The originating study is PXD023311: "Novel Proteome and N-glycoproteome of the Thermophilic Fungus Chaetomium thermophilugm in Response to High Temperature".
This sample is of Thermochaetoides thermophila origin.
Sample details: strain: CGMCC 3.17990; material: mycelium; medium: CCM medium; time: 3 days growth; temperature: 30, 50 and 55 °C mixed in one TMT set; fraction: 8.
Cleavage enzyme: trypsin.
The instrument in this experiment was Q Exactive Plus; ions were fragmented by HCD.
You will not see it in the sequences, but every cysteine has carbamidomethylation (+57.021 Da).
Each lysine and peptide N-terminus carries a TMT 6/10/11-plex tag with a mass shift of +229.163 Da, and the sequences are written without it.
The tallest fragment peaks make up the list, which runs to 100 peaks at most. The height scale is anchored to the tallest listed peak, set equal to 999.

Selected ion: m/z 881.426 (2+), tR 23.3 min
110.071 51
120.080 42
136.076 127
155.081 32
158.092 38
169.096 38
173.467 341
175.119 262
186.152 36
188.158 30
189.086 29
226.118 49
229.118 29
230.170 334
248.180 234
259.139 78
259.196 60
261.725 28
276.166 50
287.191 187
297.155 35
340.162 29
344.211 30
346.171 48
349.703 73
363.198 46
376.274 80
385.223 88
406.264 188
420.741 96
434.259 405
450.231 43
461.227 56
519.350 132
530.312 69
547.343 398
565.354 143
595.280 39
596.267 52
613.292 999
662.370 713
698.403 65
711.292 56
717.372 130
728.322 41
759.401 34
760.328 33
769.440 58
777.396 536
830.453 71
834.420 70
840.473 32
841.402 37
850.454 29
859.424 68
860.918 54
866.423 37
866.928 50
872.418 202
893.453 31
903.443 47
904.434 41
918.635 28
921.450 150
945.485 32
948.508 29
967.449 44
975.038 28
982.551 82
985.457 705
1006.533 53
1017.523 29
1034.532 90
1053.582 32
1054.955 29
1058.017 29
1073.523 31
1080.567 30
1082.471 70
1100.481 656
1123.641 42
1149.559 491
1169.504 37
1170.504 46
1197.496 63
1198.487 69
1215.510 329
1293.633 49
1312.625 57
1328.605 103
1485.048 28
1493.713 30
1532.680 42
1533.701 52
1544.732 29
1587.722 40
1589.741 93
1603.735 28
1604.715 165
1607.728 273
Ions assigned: y(1) +R (175.12) | y(2) +T (276.17) | y(3) +S (363.20) | y(4) +S (450.23) | y(5) +Y (613.29) | y(6) +D (728.32) | y(7) +I (841.40) | y(9) +GS (985.46) | y(10) +D (1100.48) | y(11) +N(+0.98) (1215.51) | y(12) +L (1328.61) | b(1) +G (287.19) | b(2) +F (434.26) | b(3) +L (547.34) | b(4) +N(+0.98) (662.37) | b(5) +D (777.40) | b(6) +G (834.42) | b(7) +S (921.45) | b(8) +I (1034.53) | b(9) +D (1149.56) | b(10) +Y (1312.63) | b(13) +SST (1587.72) | y(1)-NH3 (158.09) | y(2)-NH3 (259.14) | y(3)-NH3 (346.17) | y(5)-H2O (595.28) | y(5)-NH3 (596.27) | y(6)-NH3 (711.29) | y(9)-H2O (967.45) | y(10)-H2O (1082.47) | y(11)-H2O (1197.50) | y(11)-NH3 (1198.49) | b(7)-H2O (903.44) | a(1) (259.20) | a(2) (406.26) | a(3) (519.35) | a(7) (893.45) | a(8) (1006.53) | parent-H2O++ (872.42) | internal ST (189.09) | internal LN(+0.98) (229.12) | immonium F (120.08) | immonium Y (136.08) | cleaved tag (230.17)
Ranked matches:
1. GFLN(+0.98)DGSIDYSSTR (0.99)
Calculated monoisotopic mass: 1760.8420 Da; Matched intensity: 70%; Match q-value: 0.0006; Species: Chaetomium thermophilum; Precursor neutral mass: 1760.837 Da; Order not shown by the fragments: none